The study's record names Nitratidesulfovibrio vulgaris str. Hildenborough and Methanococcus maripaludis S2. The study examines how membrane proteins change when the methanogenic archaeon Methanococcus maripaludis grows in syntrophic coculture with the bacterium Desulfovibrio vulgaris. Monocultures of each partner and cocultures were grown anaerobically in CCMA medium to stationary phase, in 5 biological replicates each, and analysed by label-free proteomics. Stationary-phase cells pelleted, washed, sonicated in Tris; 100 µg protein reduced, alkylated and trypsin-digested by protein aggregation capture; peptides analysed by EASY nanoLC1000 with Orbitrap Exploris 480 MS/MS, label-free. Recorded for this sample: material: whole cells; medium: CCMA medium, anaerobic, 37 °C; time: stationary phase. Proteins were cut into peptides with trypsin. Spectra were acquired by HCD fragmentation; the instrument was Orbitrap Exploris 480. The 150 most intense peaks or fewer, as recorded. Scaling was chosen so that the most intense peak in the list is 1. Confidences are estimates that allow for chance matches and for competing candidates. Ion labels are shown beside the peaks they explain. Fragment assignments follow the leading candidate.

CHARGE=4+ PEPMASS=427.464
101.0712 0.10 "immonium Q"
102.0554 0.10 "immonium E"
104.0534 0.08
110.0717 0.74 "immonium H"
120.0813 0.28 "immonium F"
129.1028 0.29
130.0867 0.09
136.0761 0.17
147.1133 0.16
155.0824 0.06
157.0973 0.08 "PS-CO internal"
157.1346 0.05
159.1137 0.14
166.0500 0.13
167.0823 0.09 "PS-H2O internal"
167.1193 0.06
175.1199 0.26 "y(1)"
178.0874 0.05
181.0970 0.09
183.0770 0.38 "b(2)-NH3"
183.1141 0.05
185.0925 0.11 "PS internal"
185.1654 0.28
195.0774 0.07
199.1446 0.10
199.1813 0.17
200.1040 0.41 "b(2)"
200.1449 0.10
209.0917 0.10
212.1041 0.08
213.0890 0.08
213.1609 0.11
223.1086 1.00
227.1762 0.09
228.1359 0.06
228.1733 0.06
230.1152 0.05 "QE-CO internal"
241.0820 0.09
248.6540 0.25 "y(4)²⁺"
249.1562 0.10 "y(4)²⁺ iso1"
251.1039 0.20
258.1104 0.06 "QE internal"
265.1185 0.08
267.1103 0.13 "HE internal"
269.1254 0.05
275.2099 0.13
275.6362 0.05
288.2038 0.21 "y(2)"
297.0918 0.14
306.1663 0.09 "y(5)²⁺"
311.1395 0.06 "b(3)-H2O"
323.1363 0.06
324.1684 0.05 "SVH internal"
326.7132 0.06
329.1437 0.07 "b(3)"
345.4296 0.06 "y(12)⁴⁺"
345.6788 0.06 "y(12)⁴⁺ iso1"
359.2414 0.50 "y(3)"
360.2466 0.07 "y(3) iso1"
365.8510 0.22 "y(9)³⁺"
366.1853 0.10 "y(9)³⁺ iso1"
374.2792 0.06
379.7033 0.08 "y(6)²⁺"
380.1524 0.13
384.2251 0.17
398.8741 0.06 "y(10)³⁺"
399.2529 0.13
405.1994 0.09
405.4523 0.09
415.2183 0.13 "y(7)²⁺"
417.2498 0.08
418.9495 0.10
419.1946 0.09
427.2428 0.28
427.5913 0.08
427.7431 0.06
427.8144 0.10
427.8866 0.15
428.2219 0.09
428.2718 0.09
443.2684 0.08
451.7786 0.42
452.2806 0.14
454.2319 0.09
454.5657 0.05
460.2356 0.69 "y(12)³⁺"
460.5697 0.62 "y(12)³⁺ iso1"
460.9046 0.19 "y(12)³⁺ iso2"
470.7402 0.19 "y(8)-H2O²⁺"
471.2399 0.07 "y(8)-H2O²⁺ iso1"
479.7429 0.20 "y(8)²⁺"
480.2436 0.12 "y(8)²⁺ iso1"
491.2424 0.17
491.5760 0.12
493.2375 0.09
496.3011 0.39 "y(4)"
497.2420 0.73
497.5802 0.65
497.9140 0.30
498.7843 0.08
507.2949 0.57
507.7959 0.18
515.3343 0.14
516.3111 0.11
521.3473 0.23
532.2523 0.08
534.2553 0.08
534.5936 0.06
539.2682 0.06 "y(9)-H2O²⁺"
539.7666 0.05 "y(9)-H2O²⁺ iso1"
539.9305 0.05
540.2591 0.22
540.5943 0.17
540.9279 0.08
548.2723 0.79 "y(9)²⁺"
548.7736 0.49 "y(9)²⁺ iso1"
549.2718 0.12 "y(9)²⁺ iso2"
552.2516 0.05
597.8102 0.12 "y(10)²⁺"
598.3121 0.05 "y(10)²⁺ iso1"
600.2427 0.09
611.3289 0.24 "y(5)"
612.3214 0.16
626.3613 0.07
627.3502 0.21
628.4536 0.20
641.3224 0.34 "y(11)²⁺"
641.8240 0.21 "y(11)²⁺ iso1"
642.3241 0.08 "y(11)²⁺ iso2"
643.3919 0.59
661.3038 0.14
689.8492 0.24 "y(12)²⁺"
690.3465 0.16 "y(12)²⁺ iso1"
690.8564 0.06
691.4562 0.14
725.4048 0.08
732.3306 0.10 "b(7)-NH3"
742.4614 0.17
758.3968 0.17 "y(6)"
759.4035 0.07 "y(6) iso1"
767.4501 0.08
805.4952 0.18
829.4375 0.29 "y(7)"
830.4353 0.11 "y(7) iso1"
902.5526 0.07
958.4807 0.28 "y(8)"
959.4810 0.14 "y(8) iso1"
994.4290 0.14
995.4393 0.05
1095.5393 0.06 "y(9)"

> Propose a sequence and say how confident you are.
AQEPSVHEAFDHALR
Confidence: firm
Not ruled out: -
Likely interfering peptide: SYEPNGLFVKK, charge 3, m/z 427.90; its peaks: 147.1133 y(1); 251.1039 b(2); 275.2099 y(2); 374.2792 y(3); 521.3473 y(4); 691.4562 y(6); 805.4952 y(7); 902.5526 y(8)